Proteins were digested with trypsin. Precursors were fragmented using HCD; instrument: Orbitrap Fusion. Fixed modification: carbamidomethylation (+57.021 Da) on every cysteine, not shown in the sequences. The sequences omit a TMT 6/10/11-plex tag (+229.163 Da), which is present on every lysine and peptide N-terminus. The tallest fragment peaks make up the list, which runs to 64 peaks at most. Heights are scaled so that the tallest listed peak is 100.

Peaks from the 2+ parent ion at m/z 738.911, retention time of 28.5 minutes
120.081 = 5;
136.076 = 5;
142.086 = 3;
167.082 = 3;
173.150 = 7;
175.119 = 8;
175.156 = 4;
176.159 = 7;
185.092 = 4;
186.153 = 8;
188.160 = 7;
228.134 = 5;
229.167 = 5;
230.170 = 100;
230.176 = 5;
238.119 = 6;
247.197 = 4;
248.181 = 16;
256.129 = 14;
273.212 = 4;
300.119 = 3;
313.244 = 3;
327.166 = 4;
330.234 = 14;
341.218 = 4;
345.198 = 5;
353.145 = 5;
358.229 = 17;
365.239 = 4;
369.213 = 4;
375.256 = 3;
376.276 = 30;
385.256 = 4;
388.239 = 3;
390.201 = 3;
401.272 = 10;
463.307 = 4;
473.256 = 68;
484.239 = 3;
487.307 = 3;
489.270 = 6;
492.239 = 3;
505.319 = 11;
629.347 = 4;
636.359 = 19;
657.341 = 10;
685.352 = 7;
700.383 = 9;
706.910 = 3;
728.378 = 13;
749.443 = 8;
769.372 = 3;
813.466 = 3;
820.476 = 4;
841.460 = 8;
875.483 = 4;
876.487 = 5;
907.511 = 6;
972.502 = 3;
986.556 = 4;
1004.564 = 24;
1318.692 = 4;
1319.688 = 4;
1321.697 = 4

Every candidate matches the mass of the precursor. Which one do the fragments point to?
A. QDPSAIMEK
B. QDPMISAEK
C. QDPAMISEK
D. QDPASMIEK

A, i.e. QDPSAIMEK. The number of matched b and y ions is 13 for A, 7 for B, 7 for C and 9 for D.

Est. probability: 0.99
Ion assignments:
230.17 → intact tag
473.26 → b(2)
376.28 → y(1)
1004.56 → y(7)
636.36 → y(3)
358.23 → b(1)
330.23 → a(1)
256.13 → internal PSA
728.38 → b(5)
505.32 → y(2)
657.34 → b(4)
700.38 → a(5)
749.44 → y(4)
841.46 → b(6)
238.12 → internal PSA-H2O
907.51 → y(6)
629.35 → a(4)
185.09 → internal PS
820.48 → y(5)
986.56 → y(7)-H2O
369.21 → internal PSAI
167.08 → internal PS-H2O
813.47 → a(6)
972.50 → b(7)
300.12 → internal DPS
487.31 → y(2)-H2O